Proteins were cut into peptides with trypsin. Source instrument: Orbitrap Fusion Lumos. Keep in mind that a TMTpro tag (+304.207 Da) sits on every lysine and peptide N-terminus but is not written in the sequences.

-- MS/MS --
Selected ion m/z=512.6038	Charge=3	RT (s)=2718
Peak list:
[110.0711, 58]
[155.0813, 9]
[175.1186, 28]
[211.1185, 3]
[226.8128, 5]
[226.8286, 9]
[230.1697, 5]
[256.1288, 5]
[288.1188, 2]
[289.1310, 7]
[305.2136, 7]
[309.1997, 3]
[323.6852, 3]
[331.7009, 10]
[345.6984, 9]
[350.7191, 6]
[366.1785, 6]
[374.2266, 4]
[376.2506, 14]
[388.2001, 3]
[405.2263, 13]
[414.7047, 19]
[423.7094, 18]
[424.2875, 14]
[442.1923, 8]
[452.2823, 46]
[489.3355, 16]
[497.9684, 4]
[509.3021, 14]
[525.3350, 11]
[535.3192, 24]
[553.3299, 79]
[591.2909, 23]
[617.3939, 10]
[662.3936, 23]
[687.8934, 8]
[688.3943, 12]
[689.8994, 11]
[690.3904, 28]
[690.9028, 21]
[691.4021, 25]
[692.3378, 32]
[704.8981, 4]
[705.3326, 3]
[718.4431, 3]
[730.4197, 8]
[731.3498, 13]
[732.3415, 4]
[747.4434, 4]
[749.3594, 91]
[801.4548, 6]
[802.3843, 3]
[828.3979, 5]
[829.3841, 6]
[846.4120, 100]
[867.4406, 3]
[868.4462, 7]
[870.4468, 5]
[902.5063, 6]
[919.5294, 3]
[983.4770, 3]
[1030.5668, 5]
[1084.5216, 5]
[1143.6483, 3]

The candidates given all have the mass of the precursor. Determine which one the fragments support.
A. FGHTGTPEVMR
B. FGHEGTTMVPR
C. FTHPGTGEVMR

FTHPGTGEVMR, labeled C. The counts of b and y ions that match are 6 for A, 6 for B and 13 for C.

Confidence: 0.99
Fragment assignments:
ion	m/z
y1	175.1186
y3	405.2263
y5	591.2909
y6	692.3378
y7	749.3594
y8	846.4120
y8++	423.7094
y9	983.4770
y10	1084.5216
b1	452.2823
b2	553.3299
b3	690.3904
b3++	345.6984
y2-NH3	289.1310
y3-NH3	388.2001
y7-H2O	731.3498
y7-H2O++	366.1785
y8-H2O	828.3979
y8-NH3	829.3841
y8-H2O++	414.7047
b2-H2O	535.3192
a1	424.2875
a2	525.3350
a3	662.3936
int. PG	155.0813
int. PGT	256.1288
int. TGE	288.1188
int. PGTGE	442.1923
imm. H	110.0711
cleaved tag	305.2136
Likely also present: AIQTATTITRR (3+, m/z 512.64): b2 489.3355, b3 617.3939, b4 718.4431, y6 747.4434, y8 919.5294